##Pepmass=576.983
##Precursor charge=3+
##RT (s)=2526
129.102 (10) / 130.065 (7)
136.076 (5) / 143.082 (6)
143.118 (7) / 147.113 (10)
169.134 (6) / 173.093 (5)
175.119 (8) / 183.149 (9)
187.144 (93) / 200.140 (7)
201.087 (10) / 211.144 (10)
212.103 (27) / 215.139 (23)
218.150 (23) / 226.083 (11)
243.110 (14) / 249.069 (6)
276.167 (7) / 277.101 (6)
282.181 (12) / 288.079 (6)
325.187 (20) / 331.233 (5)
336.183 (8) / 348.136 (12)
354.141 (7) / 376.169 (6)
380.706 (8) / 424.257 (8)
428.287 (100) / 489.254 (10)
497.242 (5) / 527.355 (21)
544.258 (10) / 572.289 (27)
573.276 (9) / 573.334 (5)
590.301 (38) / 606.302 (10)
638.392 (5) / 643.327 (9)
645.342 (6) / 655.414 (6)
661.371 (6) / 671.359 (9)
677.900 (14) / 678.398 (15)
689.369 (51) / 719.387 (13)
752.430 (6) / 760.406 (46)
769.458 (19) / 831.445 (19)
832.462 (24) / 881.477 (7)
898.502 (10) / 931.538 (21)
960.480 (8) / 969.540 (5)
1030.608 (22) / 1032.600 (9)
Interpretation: not identified
Measured neutral mass: 1727.927 Da

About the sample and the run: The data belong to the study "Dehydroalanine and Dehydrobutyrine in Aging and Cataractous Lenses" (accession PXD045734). Sample species: Homo sapiens. The study quantifies dehydroalanine and dehydrobutyrine modifications on human lens proteins as a function of donor age and age-related nuclear cataract. Lenses from donors of different age groups, with or without cataract, were dissected into regions and fractionated by solubility before label-free proteomics. The sample: material: lens fiber cells; extract: urea-insoluble fraction. The peptides come from proteins digested with trypsin. Measured on Q Exactive (HCD).